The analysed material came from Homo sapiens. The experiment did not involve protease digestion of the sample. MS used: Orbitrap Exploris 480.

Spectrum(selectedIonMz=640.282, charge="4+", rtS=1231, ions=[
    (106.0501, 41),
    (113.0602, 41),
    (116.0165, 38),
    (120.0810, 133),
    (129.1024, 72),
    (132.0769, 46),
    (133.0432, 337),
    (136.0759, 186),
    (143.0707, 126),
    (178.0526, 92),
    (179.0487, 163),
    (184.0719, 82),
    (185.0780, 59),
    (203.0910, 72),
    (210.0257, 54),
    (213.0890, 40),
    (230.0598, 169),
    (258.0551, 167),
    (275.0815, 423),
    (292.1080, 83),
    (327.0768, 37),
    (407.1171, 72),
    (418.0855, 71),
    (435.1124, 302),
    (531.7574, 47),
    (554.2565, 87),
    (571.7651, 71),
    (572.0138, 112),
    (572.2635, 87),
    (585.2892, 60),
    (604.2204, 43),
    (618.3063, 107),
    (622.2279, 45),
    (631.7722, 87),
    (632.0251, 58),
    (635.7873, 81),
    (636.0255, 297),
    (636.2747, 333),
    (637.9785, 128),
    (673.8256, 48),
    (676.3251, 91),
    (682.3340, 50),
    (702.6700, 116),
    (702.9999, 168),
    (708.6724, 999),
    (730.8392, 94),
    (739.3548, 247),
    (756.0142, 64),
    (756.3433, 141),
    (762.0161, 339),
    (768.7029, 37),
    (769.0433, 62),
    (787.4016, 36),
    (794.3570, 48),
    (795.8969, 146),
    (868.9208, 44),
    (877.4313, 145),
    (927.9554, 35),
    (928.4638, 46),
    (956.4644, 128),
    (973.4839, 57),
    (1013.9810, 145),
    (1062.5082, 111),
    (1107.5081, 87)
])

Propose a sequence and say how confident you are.
  C(+57.02)NC(+57.02)PDGTYLNQKGEC(+57.02)VRKAQC(+57.02): near certain, 99%

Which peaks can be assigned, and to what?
{"a(1)": 133.0432, "imm(Y)": 136.0759, "y(1)": 179.0487, "int. PD": 213.0890, "b(2)-NH3": 258.0551, "b(2)": 275.0815, "a(3)": 407.1171, "b(3)-NH3": 418.0855, "b(3)": 435.1124, "y(18)⁴⁺": 531.7574, "y(9)²⁺": 554.2565, "y(19)⁴⁺": 571.7651, "y(19)⁴⁺+i": 572.0138, "y(19)⁴⁺+2i": 572.2635, "y(14)³⁺": 585.2892, "y(10)²⁺": 618.3063, "parent-NH3⁴⁺": 636.0255, "parent-NH3⁴⁺+i": 636.2747, "y(16)³⁺": 637.9785, "y(11)-NH3²⁺": 673.8256, "y(17)³⁺": 676.3251, "y(11)²⁺": 682.3340, "y(18)³⁺": 708.6724, "y(12)-NH3²⁺": 730.8392, "y(12)²⁺": 739.3548, "y(19)³⁺": 762.0161, "y(13)²⁺": 795.8969, "y(14)-NH3²⁺": 868.9208, "y(14)²⁺": 877.4313, "y(15)²⁺": 927.9554, "y(15)²⁺+i": 928.4638, "y(16)²⁺": 956.4644, "y(17)²⁺": 1013.9810, "y(18)²⁺": 1062.5082, "y(9)": 1107.5081}